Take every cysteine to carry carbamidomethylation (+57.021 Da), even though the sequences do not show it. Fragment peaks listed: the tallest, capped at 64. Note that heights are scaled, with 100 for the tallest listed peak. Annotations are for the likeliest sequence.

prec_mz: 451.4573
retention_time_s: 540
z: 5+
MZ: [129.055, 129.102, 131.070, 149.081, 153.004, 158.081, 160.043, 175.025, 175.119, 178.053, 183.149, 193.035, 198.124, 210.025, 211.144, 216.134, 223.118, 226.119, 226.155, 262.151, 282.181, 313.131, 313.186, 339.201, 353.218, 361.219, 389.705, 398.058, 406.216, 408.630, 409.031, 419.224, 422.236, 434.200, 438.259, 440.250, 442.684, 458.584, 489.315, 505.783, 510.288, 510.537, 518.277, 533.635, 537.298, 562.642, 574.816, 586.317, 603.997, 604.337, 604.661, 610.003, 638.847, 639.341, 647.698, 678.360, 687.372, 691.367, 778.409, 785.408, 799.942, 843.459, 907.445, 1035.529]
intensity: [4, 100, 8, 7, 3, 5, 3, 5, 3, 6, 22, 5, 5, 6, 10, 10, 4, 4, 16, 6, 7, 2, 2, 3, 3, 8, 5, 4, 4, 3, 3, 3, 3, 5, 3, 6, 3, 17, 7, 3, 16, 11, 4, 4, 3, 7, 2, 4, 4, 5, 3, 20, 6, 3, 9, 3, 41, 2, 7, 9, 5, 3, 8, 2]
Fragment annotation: {"175.119": "y1 +R", "262.151": "y2 +S", "361.219": "y3 +V", "489.315": "y4 +K", "604.337": "y5 +D", "691.367": "y6 +S", "778.409": "y7 +S", "389.705": "y7^2", "907.445": "y8 +E", "1035.529": "y9 +K", "518.277": "y9^2", "574.816": "y10^2 +L", "638.847": "y12^2 +GA", "687.372": "y13^2 +P", "458.584": "y13^3", "799.942": "y15^2 +PK", "533.635": "y15^3", "843.459": "y16^2 +S", "562.642": "y16^3", "586.317": "y17^3 +A", "610.003": "y18^3 +A", "647.698": "y19^3 +L", "216.134": "b2 +SK", "313.186": "b3 +P", "678.360": "y13-H2O^2", "198.124": "b2-H2O", "226.119": "int PGA", "282.181": "int PLA", "339.201": "int PGAL", "353.218": "int PLAA", "440.250": "int PLAAS", "537.298": "int PLAASP"}
Plausible peptides: {"SKPLAASPKPGALKESSDKVSR": 0.99}
Elemental formula: C97H169N29O32 | Calculated monoisotopic mass: 2252.2488 Da | Error: +0.6 ppm | Bonds covered: 18 of 21 | From protein: Microtubule-associated protein 1B (Map1b, P14873) | Residues: 2261-2282 | Species: Mus musculus | Observed mass: 2252.250 Da

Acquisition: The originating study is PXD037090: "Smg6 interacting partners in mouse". Biological source: Mus musculus. The sample: material: testis lysate; treatment: control immunoprecipitation with rabbit IgG. Peptides were produced with trypsin as the protease. Tandem mass spectra were obtained on LTQ Orbitrap Elite by means of HCD fragmentation.